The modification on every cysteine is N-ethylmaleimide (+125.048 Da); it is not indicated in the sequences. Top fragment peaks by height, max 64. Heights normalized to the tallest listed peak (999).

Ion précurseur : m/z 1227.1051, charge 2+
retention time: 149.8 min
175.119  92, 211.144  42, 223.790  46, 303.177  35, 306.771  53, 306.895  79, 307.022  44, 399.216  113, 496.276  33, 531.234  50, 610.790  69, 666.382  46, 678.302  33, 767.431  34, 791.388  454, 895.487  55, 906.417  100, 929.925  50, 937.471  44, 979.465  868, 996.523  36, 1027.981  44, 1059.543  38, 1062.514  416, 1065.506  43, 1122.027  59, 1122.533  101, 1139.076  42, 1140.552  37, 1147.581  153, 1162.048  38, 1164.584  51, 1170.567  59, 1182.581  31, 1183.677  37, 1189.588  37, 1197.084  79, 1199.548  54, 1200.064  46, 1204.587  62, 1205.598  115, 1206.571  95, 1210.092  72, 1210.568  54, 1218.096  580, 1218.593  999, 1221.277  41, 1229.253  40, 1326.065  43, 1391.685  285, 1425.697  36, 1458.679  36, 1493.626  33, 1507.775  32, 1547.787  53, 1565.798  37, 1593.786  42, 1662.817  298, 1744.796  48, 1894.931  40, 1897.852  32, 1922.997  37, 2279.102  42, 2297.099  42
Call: LPIGDVATQYFADRDIFCAGR
How sure: 0.99
PTMs: only the fixed ones | Chemical formula: C110H165N29O33S | Monoisotopic mass: 2452.1845 Da | Mass error: +4.5 ppm | Bond coverage: 14 of 20 | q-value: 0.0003 | Species: Drosophila melanogaster | Neutral mass: 2452.196 Da | Order not shown by the fragments: I3-D5, Y10-D13, A19-G20
Peak identities:
175.119  92 y1, 211.144  42 b2, 223.790  46 ?, 303.177  35 y3, 306.771  53 ?, 306.895  79 ?, 307.022  44 ?, 399.216  113 ?, 496.276  33 b5, 531.234  50 y4, 610.790  69 ?, 666.382  46 b7, 678.302  33 y5, 767.431  34 b8, 791.388  454 y6, 895.487  55 b9, 906.417  100 y7, 929.925  50 y15^2, 937.471  44 ?, 979.465  868 y16^2, 996.523  36 ?, 1027.981  44 y17-18^2, 1059.543  38 ?, 1062.514  416 y8, 1065.506  43 ?, 1122.027  59 y19^2, 1122.533  101 y19^2 iso1, 1139.076  42 ?, 1140.552  37 ?, 1147.581  153 ?, 1162.048  38 y20-17^2, 1164.584  51 ?, 1170.567  59 y20^2, 1182.581  31 ?, 1183.677  37 ?, 1189.588  37 ?, 1197.084  79 ?, 1199.548  54 ?, 1200.064  46 ?, 1204.587  62 ?, 1205.598  115 ?, 1206.571  95 ?, 1210.092  72 ?, 1210.568  54 ?, 1218.096  580 precursor-18^2, 1218.593  999 precursor-17^2, 1221.277  41 ?, 1229.253  40 ?, 1326.065  43 ?, 1391.685  285 b13, 1425.697  36 ?, 1458.679  36 ?, 1493.626  33 ?, 1507.775  32 ?, 1547.787  53 b14, 1565.798  37 ?, 1593.786  42 ?, 1662.817  298 b15, 1744.796  48 ?, 1894.931  40 ?, 1897.852  32 ?, 1922.997  37 ?, 2279.102  42 b20, 2297.099  42 ?

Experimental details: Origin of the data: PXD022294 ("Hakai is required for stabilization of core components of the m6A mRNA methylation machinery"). Sample: Drosophila melanogaster. Sample conditions: strain: S2R+; material: cells; silac mix: Hakai knockdown (heavy) vs lacZ control knockdown (light), forward. For digestion, trypsin was used. Note that the data were acquired on Q Exactive Plus with HCD fragmentation.